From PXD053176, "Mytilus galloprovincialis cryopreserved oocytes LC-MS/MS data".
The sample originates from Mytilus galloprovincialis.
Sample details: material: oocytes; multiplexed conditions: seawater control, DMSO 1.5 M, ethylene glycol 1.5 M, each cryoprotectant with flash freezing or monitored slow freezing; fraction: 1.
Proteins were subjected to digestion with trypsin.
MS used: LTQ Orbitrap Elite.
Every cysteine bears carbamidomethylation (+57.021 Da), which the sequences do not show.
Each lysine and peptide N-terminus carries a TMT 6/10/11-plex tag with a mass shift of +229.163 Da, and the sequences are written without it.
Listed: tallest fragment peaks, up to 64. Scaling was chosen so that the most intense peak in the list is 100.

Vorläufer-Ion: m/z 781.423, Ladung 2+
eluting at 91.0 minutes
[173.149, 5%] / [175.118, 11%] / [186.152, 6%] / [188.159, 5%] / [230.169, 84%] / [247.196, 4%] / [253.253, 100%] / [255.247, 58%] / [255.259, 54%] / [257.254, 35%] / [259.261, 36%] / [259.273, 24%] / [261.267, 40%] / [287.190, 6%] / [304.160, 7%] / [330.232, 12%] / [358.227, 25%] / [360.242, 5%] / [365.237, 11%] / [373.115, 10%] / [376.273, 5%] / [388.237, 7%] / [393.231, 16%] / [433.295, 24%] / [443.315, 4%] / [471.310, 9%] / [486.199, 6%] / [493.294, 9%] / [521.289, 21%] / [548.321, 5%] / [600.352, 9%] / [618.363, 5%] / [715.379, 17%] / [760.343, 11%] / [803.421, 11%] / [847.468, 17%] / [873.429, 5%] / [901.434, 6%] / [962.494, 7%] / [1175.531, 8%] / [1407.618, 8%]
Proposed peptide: QIEN(deam)GEIDGK, 0.99
Modified residues: deamidation on N4; Monoisotopic mass: 1560.8401 Da; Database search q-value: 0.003; Protein: DNA topoisomerase 2-associated protein PAT1 (MGAL_10B027313, A0A8B6HSB1); Residues: 637-646; Precursor neutral mass: 1560.831 Da; Residues the ladder does not order: G5-E6
Identified fragments: 230.17: tag ion, 330.23: a1+, 358.23: b1+, 376.27: y1+, 433.30: y2+, 443.32: a2+, 471.31: b2+, 548.32: y3+, 600.35: b3+, 715.38: b4+, 847.47: y6+, 901.43: b6+, 962.49: y7+